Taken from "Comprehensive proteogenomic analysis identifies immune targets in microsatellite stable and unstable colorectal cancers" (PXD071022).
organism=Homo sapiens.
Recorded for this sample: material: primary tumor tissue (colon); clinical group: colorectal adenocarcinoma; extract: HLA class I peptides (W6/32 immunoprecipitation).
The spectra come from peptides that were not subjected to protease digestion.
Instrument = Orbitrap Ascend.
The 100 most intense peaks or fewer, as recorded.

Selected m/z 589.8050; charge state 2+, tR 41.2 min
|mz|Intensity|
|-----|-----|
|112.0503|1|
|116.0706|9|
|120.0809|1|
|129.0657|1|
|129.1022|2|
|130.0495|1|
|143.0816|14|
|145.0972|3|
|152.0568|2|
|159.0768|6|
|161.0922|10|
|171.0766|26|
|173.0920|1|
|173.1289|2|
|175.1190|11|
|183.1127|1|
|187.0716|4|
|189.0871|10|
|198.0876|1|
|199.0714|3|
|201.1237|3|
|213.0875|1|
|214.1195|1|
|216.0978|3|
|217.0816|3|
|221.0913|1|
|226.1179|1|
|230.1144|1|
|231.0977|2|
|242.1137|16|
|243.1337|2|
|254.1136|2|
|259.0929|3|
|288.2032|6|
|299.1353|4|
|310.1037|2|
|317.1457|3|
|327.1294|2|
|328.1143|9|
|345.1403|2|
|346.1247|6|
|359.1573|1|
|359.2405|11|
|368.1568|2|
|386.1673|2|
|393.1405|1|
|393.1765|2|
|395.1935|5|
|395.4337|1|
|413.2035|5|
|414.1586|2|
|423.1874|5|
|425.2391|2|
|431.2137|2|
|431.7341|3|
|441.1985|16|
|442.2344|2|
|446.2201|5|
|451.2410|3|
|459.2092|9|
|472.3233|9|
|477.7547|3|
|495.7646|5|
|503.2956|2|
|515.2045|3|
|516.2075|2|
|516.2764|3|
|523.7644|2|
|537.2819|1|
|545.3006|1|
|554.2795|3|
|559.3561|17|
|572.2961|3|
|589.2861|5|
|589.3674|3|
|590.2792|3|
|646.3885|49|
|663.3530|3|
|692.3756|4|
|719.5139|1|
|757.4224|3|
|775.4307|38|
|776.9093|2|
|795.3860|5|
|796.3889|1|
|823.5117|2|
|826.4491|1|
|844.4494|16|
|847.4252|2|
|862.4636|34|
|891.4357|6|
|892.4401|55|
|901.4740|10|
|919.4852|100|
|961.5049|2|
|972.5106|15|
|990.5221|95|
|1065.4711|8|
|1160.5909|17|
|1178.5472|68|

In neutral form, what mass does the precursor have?
M = (m/z − 1.00728) × 2 = 1177.595 Da.

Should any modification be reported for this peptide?
No reportable modification.

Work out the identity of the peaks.
175.12 y(1)+, 288.20 y(2)+, 359.24 y(3)+, 472.32 y(4)+, 559.36 y(5)+, 646.39 y(6)+, 775.43 y(7)+, 862.46 y(8)+, 431.73 y(8)++, 919.49 y(9)+, 990.52 y(10)+, 495.76 y(10)++, 189.09 b(2)+, 317.15 b(4)+, 757.42 y(7)-H2O+, 844.45 y(8)-H2O+, 901.47 y(9)-H2O+, 451.24 y(9)-H2O++, 972.51 y(10)-H2O+, 537.28 y(11)-H2O++, 171.08 b(2)-H2O+, 242.11 b(3)-H2O+, 299.14 b(4)-H2O+, 386.17 b(5)-H2O+, 515.20 b(6)-H2O+, 161.09 a(2)+, 129.07 internal-AG, 145.10 internal-TA-CO, 173.09 internal-TA, 173.13 internal-SL-CO, 183.11 internal-SL-H2O, 198.09 internal-AGS-H2O, 199.07 internal-SE-H2O, 201.12 internal-SL, 216.10 internal-AGS, 217.08 internal-SE, 230.11 internal-TAG, 345.14 internal-AGSE, 516.21 b(6)-H2O+ 13C

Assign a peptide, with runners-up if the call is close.
STAGSESSLALR
Assignment confidence: 0.99

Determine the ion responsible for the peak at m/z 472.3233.
The peak at m/z 472.3233 is the ion y(4)+, which here means the last 4 residues (LALR), charge 1+.

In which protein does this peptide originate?
Scavenger receptor cysteine-rich domain-containing protein DMBT1 (DMBT1, Q9UGM3), residues 1112 to 1123.

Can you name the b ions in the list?
b2 and b4.

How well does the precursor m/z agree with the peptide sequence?
The mass error is +1.3 ppm, as the calculated m/z is 589.8042.